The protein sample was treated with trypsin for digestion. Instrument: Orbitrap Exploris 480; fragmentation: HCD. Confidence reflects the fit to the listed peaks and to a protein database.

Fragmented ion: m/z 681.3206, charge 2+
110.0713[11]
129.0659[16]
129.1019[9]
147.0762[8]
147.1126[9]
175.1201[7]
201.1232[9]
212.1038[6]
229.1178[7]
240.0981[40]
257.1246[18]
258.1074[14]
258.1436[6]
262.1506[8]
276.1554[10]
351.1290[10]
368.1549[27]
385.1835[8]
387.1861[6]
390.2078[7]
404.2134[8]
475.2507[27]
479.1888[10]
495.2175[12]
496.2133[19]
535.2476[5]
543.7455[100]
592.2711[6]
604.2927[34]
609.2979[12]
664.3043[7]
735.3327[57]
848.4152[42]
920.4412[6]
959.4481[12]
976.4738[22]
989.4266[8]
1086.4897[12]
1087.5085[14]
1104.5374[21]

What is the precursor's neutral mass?
Evaluating 2 × (m/z − 1.00728) gives 1360.627 Da.

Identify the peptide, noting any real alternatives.
EQQQLMEAQEK
P(correct): 99%

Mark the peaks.
129.1019 -> y(1)-H2O; 147.1126 -> y(1); 240.0981 -> b(2)-H2O; 257.1246 -> QQ internal; 258.1074 -> b(2); 258.1436 -> y(2)-H2O; 276.1554 -> y(2); 368.1549 -> b(3)-H2O; 385.1835 -> QQQ internal; 387.1861 -> y(3)-NH3; 404.2134 -> y(3); 475.2507 -> y(4); 496.2133 -> b(4)-H2O; 604.2927 -> y(5); 609.2979 -> b(5)-H2O; 735.3327 -> y(6); 848.4152 -> y(7); 959.4481 -> y(8)-NH3; 976.4738 -> y(8); 1086.4897 -> b(9); 1087.5085 -> y(9)-NH3; 1104.5374 -> y(9)

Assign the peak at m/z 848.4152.
The identity of the m/z 848.4152 peak is y(7): the last 7 residues (LMEAQEK), charge 1+.

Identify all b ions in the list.
b2 and b9.

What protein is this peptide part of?
Guanylate binding protein family member 6 (Abcg3, A0A8I6A0D0), residues 507 to 517; number of other genes with the same peptide: 2.

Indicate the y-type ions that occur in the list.
y1, y2, y3, y4, y5, y6, y7, y8 and y9.